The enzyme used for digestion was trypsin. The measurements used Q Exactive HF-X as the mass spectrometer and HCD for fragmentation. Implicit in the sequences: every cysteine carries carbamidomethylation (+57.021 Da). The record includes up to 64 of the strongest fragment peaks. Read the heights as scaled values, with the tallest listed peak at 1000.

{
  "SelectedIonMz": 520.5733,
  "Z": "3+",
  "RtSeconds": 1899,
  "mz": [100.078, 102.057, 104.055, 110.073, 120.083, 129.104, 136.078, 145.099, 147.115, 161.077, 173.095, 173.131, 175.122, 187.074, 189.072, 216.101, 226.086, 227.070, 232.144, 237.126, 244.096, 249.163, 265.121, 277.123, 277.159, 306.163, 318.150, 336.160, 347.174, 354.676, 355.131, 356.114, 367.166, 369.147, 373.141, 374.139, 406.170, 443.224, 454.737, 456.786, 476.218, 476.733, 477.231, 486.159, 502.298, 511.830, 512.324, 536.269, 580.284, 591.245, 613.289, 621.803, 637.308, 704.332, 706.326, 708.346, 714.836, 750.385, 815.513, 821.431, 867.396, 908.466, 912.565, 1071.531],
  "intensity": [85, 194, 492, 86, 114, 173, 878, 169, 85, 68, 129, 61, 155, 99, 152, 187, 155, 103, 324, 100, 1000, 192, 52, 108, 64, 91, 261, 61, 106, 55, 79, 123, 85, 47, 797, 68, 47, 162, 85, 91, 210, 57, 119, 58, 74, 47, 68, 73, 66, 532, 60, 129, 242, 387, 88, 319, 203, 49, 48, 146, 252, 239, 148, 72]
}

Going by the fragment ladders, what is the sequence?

With a charge of 3+, the precursor at m/z 520.5733 amounts to 1558.698 Da as a neutral molecule.

y ladder, starting at 19.018 for water plus a proton, read from the C-terminus:
y1 175.122: +156.104 = R
y2 306.163: +131.041 = M
y3 443.224: +137.061 = H
y4 580.284: +137.060 = H
y5 637.308: +57.024 = G
y6 708.346: +71.038 = A
y7 821.431: +113.085 = L/I
y8 908.466: +87.035 = S
y9 1071.531: +163.065 = Y
From the final y ion to the whole peptide (MH+): 488.17 = a gap that this step does not resolve

These singly charged ions give only part of the sequence: <gap 488.17>YSLAGHHMR. I and L are not distinguished.

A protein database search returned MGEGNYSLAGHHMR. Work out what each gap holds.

MGEGN accounts for the 488.17 gap (calc. 488.169).
Whole peptide: calculated 1558.677 Da, measured 1558.698.

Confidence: 99%
Peak identities: {"102.057": "immonium E", "104.055": "immonium M", "110.073": "immonium H", "136.078": "immonium Y", "161.077": "a2", "175.122": "y1", "189.072": "b2", "226.086": "GEG-H2O internal", "244.096": "GEG internal", "306.163": "y2", "354.676": "y6²⁺", "406.170": "HHM internal", "443.224": "y3", "454.737": "y8²⁺", "536.269": "y9²⁺", "580.284": "y4", "613.289": "y11-NH3²⁺", "621.803": "y11²⁺", "637.308": "y5", "706.326": "y13-NH3²⁺", "708.346": "y6", "714.836": "y13²⁺", "821.431": "y7", "908.466": "y8", "1071.531": "y9"}